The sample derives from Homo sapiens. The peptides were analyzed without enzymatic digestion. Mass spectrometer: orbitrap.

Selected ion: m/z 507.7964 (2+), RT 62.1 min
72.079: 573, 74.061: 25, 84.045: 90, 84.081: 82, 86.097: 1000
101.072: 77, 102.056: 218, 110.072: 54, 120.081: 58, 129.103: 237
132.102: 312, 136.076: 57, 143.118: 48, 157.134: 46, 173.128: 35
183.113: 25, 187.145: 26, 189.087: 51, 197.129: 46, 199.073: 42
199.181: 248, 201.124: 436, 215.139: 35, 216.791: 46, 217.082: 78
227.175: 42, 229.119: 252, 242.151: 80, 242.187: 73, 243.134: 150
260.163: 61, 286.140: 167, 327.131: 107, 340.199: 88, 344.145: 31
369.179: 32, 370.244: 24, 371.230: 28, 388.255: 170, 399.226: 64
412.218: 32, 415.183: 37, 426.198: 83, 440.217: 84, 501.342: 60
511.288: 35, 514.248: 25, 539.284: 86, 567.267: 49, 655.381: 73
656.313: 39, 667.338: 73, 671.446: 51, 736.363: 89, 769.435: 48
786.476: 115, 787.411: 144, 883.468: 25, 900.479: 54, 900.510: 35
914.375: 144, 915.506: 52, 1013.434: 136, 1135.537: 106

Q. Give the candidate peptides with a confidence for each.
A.
#1 VEDGLIKQI [almost certain, 99%]

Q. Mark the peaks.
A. V immonium 72.079, E-H2O immonium 84.045, K-NH3 immonium 84.081, L/I immonium 86.097, Q immonium 101.072, E immonium 102.056, y1 132.102, internal LI-CO 199.181, a2 201.124, internal LI 227.175, b2 229.119, y2-H2O 242.151, internal IK 242.187, y2-NH3 243.134, y2 260.163, internal DGL 286.140, b3 344.145, y3-H2O 370.244, y3-NH3 371.230, y3 388.255, internal DGLI 399.226, internal EDGL 415.183, y4 501.342, b5 514.248, y6 671.446, y7-NH3 769.435, y7 786.476, y8 915.506